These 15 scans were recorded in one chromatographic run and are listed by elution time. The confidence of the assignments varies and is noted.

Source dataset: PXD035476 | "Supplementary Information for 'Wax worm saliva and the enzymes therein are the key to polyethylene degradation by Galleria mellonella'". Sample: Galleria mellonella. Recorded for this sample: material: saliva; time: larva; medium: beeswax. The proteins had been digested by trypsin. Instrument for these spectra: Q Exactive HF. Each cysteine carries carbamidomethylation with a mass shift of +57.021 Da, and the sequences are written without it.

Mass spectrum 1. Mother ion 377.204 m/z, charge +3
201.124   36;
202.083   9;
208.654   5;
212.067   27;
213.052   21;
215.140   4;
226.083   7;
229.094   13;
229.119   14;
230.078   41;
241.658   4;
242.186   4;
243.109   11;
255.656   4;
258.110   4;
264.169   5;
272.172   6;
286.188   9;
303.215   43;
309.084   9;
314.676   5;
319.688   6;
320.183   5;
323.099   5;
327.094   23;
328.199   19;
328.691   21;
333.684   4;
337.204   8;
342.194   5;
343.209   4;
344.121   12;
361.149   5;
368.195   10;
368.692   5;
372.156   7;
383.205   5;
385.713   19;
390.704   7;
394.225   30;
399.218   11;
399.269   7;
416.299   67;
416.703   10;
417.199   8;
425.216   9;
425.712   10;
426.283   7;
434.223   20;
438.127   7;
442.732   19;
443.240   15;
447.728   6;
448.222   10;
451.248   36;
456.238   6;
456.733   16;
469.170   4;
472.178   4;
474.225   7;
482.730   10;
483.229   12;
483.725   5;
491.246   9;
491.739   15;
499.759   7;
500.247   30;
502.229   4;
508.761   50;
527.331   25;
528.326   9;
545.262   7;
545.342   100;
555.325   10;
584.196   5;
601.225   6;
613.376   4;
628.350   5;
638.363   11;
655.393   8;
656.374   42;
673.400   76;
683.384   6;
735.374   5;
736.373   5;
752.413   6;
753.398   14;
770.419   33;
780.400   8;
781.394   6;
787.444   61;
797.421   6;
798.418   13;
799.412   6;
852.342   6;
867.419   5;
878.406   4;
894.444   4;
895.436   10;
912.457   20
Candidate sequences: {"LDNNQELKR": "almost certain"}
Modified residues: none
Molecular formula: C46H80N16O17
Monoisotopic mass: 1128.5887 Da
Explained intensity: 61%
Assigned peaks:
201.124  a2
202.083  internal DN-28
208.654  y3^2
229.094  internal NN
229.119  b2
230.078  internal DN
242.186  internal LK
243.109  internal NQ
258.110  internal QE
264.169  y4-18^2
286.188  y2-17
303.215  y2
328.199  y5-18^2
328.691  y5-17^2
337.204  y5^2
344.121  internal DNN
385.713  y6-17^2
394.225  y6^2
399.269  y3-17
416.299  y3
442.732  y7-17^2
451.248  y7^2
472.178  internal DNNQ
499.759  y8-18^2
500.247  y8-17^2
508.761  y8^2
527.331  y4-18
545.342  y4
655.393  y5-18
656.374  y5-17
673.400  y5
770.419  y6-17
787.444  y6

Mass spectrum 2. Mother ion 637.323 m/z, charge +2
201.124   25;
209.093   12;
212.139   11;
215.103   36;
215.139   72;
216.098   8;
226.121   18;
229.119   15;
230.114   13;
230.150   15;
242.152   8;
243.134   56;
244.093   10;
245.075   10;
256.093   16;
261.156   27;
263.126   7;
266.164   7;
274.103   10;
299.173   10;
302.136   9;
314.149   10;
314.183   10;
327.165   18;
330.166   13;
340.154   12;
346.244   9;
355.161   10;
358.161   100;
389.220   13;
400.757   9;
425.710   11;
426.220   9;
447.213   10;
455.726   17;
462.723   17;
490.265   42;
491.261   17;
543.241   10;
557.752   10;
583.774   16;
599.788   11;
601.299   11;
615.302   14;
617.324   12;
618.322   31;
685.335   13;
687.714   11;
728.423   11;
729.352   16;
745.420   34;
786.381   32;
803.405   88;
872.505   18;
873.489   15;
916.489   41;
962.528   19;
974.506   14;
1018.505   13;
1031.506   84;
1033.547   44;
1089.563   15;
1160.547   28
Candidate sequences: {"IEDLGQQTQNK": "almost certain"}
Modified residues: none
Molecular formula: C52H88N16O21
Monoisotopic mass: 1272.6310 Da
Explained intensity: 56%
Assigned peaks:
201.124  internal DL-28
215.139  a2
229.119  internal DL
230.114  internal QT
243.134  b2
245.075  internal ED
261.156  y2
299.173  internal LGQ
314.149  internal GQQ
330.166  a3
340.154  b3-18
358.161  b3
389.220  y3
490.265  y4
601.299  y5-17
618.322  y5
729.352  y6-17
786.381  y7-17
803.405  y7
916.489  y8
1031.506  y9
1160.547  y10

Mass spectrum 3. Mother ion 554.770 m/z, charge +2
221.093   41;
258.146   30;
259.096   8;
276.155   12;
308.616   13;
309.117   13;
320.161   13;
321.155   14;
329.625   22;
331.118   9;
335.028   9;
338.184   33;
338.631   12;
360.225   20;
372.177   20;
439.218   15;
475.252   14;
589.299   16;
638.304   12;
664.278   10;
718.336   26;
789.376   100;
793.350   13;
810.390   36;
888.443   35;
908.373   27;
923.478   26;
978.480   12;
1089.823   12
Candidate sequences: {"GYVAENDGGVK": "almost certain"}
Modified residues: none
Molecular formula: C47H73N13O18
Monoisotopic mass: 1107.5197 Da
Explained intensity: 42%
Assigned peaks:
221.093  b2
320.161  b3
360.225  y4
475.252  y5
589.299  y6
718.336  y7
789.376  y8
888.443  y9

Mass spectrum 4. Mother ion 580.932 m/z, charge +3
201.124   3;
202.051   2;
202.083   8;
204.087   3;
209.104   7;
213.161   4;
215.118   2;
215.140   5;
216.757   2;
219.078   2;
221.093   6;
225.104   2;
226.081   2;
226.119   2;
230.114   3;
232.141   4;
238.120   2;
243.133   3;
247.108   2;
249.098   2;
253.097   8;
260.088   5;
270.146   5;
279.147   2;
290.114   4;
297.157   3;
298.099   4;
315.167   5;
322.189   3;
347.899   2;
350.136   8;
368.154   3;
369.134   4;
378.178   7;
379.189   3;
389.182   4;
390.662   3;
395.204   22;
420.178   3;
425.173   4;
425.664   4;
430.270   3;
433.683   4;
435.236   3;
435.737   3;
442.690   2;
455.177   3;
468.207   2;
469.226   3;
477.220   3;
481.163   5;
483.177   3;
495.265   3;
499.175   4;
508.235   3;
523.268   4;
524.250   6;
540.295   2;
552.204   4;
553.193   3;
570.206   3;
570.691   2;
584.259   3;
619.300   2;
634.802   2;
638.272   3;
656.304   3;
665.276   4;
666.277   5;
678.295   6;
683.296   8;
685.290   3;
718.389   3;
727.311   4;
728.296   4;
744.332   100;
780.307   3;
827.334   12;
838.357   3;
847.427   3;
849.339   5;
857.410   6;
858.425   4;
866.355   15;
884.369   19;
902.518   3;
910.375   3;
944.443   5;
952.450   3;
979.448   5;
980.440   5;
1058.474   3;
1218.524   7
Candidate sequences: {"NSLAHCNSIYGEYGR": "almost certain"}
Modified residues: only the fixed ones
Molecular formula: C73H109N23O25S
Monoisotopic mass: 1739.7686 Da
Explained intensity: 59%
Assigned peaks:
201.124  internal SL
202.083  b2
209.104  internal AH
215.118  y2-17
221.093  internal YG
232.141  y2
297.157  b3-18
298.099  internal HC
315.167  b3
322.189  internal LAH
350.136  internal YGE
369.134  internal AHC
378.178  y3-17
390.662  b7-17^2
395.204  y3
433.683  b8-18^2
442.690  b8^2
483.177  internal AHCN
499.175  internal HCNS
523.268  b5
524.250  y4
665.276  b6-18
678.295  y11^2
683.296  b6
727.311  y6-17
744.332  y6
780.307  b7-17
857.410  y7
866.355  b8-18
884.369  b8
944.443  y8
979.448  b9-18
1218.524  y10

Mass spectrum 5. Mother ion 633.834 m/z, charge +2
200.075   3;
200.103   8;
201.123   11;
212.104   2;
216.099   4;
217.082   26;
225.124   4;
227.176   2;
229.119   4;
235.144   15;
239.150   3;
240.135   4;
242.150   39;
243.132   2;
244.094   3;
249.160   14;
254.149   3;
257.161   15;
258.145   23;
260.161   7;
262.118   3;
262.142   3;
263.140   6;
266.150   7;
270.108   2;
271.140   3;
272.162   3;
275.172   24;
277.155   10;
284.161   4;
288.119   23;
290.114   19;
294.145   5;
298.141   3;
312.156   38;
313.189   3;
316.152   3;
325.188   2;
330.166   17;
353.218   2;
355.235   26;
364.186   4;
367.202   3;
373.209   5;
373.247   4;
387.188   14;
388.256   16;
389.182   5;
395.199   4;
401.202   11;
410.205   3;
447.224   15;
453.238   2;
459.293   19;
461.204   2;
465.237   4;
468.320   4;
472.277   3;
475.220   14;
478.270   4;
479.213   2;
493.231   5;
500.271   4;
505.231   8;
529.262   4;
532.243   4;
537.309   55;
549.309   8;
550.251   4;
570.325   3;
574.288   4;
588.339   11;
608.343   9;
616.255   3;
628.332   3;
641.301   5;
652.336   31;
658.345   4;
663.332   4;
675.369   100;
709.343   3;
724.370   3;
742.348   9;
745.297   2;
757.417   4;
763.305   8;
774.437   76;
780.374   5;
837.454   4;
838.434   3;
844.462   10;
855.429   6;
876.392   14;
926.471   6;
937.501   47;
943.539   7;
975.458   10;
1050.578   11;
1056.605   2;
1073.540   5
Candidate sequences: {"ESLYVSEAIQK": "almost certain"}
Modified residues: none
Molecular formula: C56H91N13O20
Monoisotopic mass: 1265.6503 Da
Explained intensity: 60%
Assigned peaks:
201.123  internal SL
217.082  b2
235.144  internal YV-28
242.150  internal IQ
249.160  internal LY-28
257.161  y2-18
258.145  y2-17
263.140  internal YV
270.108  internal SEA-18
275.172  y2
277.155  internal LY
288.119  internal SEA
298.141  internal VSE-18
312.156  b3-18
313.189  internal AIQ
316.152  internal VSE
330.166  b3
364.186  internal SLY
387.188  internal VSEA
388.256  y3
401.202  internal SEAI
459.293  y4
465.237  a4
475.220  b4-18
479.213  internal YVSE
493.231  b4
570.325  y5-18
574.288  b5-18
588.339  y5
658.345  y6-17
675.369  y6
757.417  y7-17
774.437  y7
937.501  y8
1050.578  y9

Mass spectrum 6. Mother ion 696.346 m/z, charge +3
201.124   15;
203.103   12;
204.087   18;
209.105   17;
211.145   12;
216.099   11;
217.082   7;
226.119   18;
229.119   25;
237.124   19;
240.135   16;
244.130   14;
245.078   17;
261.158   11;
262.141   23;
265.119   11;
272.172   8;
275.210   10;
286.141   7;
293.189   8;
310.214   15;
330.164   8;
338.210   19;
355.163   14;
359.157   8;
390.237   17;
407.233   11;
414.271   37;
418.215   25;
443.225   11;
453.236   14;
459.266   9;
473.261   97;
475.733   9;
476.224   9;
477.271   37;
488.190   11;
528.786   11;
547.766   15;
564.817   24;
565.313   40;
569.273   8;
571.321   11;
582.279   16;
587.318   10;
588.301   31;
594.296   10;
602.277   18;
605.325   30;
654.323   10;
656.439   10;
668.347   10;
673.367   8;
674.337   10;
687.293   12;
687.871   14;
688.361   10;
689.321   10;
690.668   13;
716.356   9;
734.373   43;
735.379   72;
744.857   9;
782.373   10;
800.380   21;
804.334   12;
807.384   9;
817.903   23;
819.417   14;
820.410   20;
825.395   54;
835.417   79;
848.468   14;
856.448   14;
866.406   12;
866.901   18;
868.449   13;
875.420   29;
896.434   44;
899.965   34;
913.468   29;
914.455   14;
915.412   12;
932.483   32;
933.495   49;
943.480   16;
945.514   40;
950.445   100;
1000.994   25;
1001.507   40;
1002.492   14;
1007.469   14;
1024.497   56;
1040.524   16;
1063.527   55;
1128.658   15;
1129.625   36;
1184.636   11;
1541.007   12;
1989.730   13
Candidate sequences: {"[-17.0265]-QLLDEKDAQLDTEQSKDK": "almost certain"}
Modified residues: cyclisation to pyroglutamate on the N-terminus
Molecular formula: C87H143N23O36
Monoisotopic mass: 2086.0066 Da
Explained intensity: 41%
Assigned peaks:
244.130  y2-18
262.141  y2
310.214  a3
338.210  b3
359.157  internal TEQ
390.237  y3
418.215  y7^2
443.225  internal KDAQ
453.236  b4
475.733  y8^2
477.271  y4
582.279  b5
587.318  y5-18
588.301  y5-17
605.325  y5
689.321  y12^2
690.668  p-17^3
716.356  y6-18
734.373  y6
744.857  y13-17^2
807.384  b7-18
817.903  y14^2
825.395  b7
835.417  y7
866.406  y15-18^2
866.901  y15-17^2
868.449  a8
875.420  y15^2
896.434  b8
950.445  y8
1007.469  b9-17
1024.497  b9
1063.527  y9

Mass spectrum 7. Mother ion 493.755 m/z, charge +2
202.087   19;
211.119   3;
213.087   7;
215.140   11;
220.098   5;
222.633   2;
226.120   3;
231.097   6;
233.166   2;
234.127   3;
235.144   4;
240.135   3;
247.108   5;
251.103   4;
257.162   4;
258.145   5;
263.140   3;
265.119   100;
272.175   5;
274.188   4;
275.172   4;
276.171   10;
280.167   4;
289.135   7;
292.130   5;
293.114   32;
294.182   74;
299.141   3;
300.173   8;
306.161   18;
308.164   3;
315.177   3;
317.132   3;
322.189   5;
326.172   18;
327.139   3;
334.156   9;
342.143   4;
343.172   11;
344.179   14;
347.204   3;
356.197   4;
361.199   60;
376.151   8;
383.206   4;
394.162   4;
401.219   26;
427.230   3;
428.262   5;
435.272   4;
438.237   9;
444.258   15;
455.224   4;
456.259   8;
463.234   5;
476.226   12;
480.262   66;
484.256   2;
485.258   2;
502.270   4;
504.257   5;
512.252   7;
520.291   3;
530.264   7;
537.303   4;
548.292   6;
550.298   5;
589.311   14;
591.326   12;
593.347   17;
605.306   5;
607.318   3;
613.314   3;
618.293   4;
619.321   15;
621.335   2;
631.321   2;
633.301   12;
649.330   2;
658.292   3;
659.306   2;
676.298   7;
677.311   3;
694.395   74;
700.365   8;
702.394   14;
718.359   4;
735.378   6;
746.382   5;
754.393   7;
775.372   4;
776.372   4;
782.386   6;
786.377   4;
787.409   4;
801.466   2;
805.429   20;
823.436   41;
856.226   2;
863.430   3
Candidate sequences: {"YETLWFK": "almost certain"}
Modified residues: none
Molecular formula: C50H67N9O12
Monoisotopic mass: 985.4909 Da
Explained intensity: 53%
Assigned peaks:
213.087  internal ET-18
215.140  internal TL
231.097  internal ET
265.119  a2
272.175  internal LW-28
276.171  y2-18
293.114  b2
294.182  y2
300.173  internal LW
306.161  internal WF-28
334.156  internal WF
376.151  b3-18
394.162  b3
401.219  internal TLW
463.234  y3-17
480.262  y3
530.264  internal ETLW
548.292  internal TLWF
593.347  y4
694.395  y5
805.429  y6-18
823.436  y6

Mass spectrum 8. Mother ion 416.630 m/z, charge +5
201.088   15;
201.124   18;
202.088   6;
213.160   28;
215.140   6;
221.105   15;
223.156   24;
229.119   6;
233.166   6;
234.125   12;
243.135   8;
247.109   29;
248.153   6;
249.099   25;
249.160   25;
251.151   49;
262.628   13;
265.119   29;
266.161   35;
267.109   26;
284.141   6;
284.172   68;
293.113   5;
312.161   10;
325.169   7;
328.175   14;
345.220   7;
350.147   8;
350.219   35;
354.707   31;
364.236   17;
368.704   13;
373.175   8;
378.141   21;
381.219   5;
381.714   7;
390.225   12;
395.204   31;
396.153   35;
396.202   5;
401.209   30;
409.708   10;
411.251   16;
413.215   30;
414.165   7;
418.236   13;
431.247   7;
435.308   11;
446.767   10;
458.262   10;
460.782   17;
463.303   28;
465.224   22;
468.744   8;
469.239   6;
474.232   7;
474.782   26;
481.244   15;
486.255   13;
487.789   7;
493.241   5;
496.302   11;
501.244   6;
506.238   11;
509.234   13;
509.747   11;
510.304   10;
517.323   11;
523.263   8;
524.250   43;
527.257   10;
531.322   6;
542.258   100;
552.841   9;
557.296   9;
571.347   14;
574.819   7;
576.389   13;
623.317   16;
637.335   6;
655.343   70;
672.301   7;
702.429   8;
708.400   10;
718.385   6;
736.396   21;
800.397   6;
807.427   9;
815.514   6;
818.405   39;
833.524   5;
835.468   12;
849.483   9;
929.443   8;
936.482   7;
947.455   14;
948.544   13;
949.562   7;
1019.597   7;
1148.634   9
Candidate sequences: {"IVLHIKEDLAEYLEEHK": "almost certain"}
Modified residues: none
Molecular formula: C95H151N23O29
Monoisotopic mass: 2078.1048 Da
Explained intensity: 49%
Assigned peaks:
213.160  b2
262.628  y4-18^2
266.161  y2-18
284.172  y2
328.175  y5^2
350.219  internal VLH
364.236  internal LHI
373.175  internal KED
378.141  internal EEH-18
395.204  y3-18
396.153  internal EEH
409.708  y6^2
413.215  y3
435.308  a4
463.303  b4
465.224  y7-18^2
474.232  y7^2
474.782  b8^2
486.255  internal IKED
509.234  internal LEEH
509.747  y8^2
524.250  y4-18
531.322  b9^2
542.258  y4
576.389  b5
637.335  y5-18
655.343  y5
800.397  y6-18
815.514  b7-18
818.405  y6
833.524  b7
929.443  y7-18
947.455  y7

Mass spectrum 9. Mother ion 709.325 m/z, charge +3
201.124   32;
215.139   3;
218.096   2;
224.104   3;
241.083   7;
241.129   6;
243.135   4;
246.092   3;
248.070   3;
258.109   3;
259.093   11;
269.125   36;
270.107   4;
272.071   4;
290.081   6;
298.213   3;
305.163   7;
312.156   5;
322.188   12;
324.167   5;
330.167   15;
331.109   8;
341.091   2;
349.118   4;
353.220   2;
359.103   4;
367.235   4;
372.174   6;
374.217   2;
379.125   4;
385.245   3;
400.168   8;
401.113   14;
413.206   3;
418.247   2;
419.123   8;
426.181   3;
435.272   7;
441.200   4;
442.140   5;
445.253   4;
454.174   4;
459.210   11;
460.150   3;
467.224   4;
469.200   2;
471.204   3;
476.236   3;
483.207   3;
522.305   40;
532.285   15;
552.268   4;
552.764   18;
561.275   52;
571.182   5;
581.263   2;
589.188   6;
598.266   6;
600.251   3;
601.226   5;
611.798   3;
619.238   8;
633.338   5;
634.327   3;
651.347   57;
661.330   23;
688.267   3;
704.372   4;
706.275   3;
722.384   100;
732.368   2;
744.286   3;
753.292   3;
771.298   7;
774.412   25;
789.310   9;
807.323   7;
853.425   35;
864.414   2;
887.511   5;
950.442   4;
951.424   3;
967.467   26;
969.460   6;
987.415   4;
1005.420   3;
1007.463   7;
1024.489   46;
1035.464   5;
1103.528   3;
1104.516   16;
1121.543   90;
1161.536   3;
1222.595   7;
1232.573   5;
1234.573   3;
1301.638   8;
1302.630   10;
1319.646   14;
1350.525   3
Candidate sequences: {"SLEECSTPTPGNMAESLFR": "almost certain"}
Modified residues: only the fixed ones
Molecular formula: C88H140N24O33S2
Monoisotopic mass: 2124.9456 Da
Explained intensity: 79%
Assigned peaks:
201.124  b2
215.139  internal LE-28
218.096  internal NM-28
241.083  internal EE-18
243.135  internal LE
246.092  internal NM
248.070  internal CS
259.093  internal EE
269.125  internal PGN
272.071  internal EC-18
290.081  internal EC
305.163  y2-17
312.156  b3-18
322.188  y2
330.167  b3
331.109  internal CST-18
349.118  internal CST
400.168  internal PGNM
401.113  internal EEC-18
418.247  y3-17
419.123  internal EEC
435.272  y3
441.200  b4-18
459.210  b4
467.224  internal PTPGN
471.204  internal PGNMA
522.305  y4
552.268  y10-18^2
552.764  y10-17^2
561.275  y10^2
598.266  internal PTPGNM
601.226  b5-18
611.798  y11^2
619.238  b5
633.338  y5-18
634.327  y5-17
651.347  y5
688.267  b6-18
704.372  y6-18
706.275  b6
722.384  y6
789.310  b7-18
807.323  b7
853.425  y7
950.442  y8-17
967.467  y8
987.415  b9-18
1005.420  b9
1007.463  y9-17
1024.489  y9
1103.528  y10-18
1104.516  y10-17
1121.543  y10
1222.595  y11
1301.638  y12-18
1319.646  y12
Probable co-eluting peptide: ALLSVGGDADNDDANKYNLLLESAQAR, 4+, precursor 709.11. Ions: b3 298.213, y3 374.217, b4 385.245, y4 445.253, y5 532.285, y6 661.330, y7 774.412

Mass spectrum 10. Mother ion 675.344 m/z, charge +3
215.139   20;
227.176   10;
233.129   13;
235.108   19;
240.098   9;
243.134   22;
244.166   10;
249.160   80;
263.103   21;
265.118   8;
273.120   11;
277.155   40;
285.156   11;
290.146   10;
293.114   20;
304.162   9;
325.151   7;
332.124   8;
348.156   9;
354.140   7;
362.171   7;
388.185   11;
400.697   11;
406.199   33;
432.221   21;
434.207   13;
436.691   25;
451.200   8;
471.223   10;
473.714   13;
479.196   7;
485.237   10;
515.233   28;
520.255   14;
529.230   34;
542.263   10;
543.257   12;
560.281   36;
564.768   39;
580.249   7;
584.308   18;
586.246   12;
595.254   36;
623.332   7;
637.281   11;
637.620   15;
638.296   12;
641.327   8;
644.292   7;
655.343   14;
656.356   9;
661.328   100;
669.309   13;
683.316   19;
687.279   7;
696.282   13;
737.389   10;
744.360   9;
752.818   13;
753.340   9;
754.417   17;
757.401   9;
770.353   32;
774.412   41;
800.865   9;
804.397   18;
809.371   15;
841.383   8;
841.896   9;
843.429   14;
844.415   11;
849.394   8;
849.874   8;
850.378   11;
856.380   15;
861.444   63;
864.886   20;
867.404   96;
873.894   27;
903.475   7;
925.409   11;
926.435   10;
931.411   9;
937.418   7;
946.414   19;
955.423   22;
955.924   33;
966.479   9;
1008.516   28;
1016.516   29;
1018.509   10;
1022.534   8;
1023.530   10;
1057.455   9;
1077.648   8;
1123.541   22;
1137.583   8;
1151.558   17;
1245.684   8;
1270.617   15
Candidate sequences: {"IEQNVAVFDFSLTQQER": "almost certain"}
Modified residues: none
Molecular formula: C89H138N24O30
Monoisotopic mass: 2023.0011 Da
Explained intensity: 31%
Assigned peaks:
215.139  a2
243.134  b2
285.156  internal NVA
304.162  y2
362.171  internal VFD
432.221  y3
471.223  internal EQNV
485.237  b4
543.257  y4-17
560.281  y4
584.308  b5
655.343  b6
661.328  y5
737.389  b7-17
754.417  b7
774.412  y6
843.429  y7-18
844.415  y7-17
861.444  y7
1008.516  y8
1016.516  b9
1123.541  y9
1270.617  y10

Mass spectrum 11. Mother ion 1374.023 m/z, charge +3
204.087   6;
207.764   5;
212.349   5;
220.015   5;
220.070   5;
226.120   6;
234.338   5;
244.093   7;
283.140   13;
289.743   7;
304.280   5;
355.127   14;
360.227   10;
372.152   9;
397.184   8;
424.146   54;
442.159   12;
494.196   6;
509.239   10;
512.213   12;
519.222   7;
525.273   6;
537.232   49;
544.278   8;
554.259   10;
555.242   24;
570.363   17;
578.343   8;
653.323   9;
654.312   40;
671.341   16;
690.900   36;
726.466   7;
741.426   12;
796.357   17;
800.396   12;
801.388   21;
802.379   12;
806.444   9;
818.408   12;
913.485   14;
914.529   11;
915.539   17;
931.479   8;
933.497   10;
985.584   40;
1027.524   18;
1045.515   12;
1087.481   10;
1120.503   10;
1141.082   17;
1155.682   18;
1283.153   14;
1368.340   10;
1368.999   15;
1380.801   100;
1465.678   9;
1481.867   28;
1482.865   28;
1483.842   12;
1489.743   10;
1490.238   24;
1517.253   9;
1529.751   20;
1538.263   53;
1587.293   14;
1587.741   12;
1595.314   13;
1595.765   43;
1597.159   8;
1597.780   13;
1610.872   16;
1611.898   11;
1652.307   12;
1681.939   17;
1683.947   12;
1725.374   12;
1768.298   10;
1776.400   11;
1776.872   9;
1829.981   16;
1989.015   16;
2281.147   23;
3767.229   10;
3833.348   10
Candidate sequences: {"QGEGSLVFINPGQNDQGVYQCFAETPQGIASTRPINVK": "highly likely"}
Modified residues: only the fixed ones
Molecular formula: C179H279N51O59S
Monoisotopic mass: 4119.0120 Da
Explained intensity: 57%
Assigned peaks:
226.120  internal PQ
244.093  internal DQ
283.140  internal PGQ
355.127  b4-17
360.227  y3
372.152  b4
397.184  internal NPGQ
442.159  b5-17
512.213  internal PGQND
554.259  b6-18
555.242  b6-17
570.363  y5
578.343  y11^2
653.323  b7-18
654.312  b7-17
671.341  b7
690.900  y13^2
726.466  y6
741.426  y14^2
800.396  b8-18
801.388  b8-17
818.408  b8
913.485  b9-18
914.529  y8
931.479  b9
985.584  y9
1027.524  b10-18
1045.515  b10
1155.682  y11
1368.340  p-17^3
1380.801  y13
1481.867  y14
1482.865  y14+i
1489.743  y27^2
1490.238  y27^2+i
1529.751  y28-17^2
1538.263  y28^2
1610.872  y15
1681.939  y16
1725.374  y31^2
1989.015  y18

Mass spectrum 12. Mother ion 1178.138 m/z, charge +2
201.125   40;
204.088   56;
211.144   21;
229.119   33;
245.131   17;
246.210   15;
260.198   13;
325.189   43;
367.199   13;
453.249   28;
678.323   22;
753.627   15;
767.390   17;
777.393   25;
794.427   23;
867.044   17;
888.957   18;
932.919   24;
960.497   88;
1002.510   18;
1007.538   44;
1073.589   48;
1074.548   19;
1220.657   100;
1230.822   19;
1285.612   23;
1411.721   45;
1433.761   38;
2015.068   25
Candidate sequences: {"DILPLNQQNVFISNEEQLLK": "highly likely"}
Modified residues: none
Molecular formula: C105H171N27O34
Monoisotopic mass: 2354.2482 Da
Explained intensity: 55%
Assigned peaks:
201.125  a2
211.144  internal LP
229.119  b2
260.198  y2
325.189  internal PLN
453.249  internal PLNQ
960.497  y8
1007.538  y17^2
1073.589  y9
1220.657  y10
1433.761  y12

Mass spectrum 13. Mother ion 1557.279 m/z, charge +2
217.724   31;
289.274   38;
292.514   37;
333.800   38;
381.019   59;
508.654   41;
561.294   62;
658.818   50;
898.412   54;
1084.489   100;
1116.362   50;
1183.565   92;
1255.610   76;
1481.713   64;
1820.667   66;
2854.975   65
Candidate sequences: {"TILTEGNEQGVETFLNLAVGESSYVAESR": "about even"}
Assigned peaks:
561.294  y5
898.412  y8
1084.489  y10
1183.565  y11
1481.713  y14

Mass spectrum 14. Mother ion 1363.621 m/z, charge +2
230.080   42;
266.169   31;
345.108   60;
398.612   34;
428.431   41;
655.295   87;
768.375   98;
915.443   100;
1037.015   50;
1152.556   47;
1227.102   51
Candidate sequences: {"NDDYYLASGDNINDIQFIDTYEK": "about even"}
Assigned peaks:
230.080  b2
345.108  b3
655.295  y5
768.375  y6
915.443  y7

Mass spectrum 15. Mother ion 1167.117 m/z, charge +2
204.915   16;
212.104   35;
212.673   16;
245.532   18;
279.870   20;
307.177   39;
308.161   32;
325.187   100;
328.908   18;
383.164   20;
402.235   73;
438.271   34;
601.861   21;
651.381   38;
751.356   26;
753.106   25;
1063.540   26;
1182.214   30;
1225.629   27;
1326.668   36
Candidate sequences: {"NPLLNVDAAVTYFLQNSAPTGK": "highly likely"}
Modified residues: none
Molecular formula: C105H165N27O33
Monoisotopic mass: 2332.2063 Da
Explained intensity: 64%
Assigned peaks:
212.104  b2
307.177  b3-18
308.161  b3-17
325.187  b3
402.235  y4
438.271  b4
651.381  b6
1225.629  y11
1326.668  y12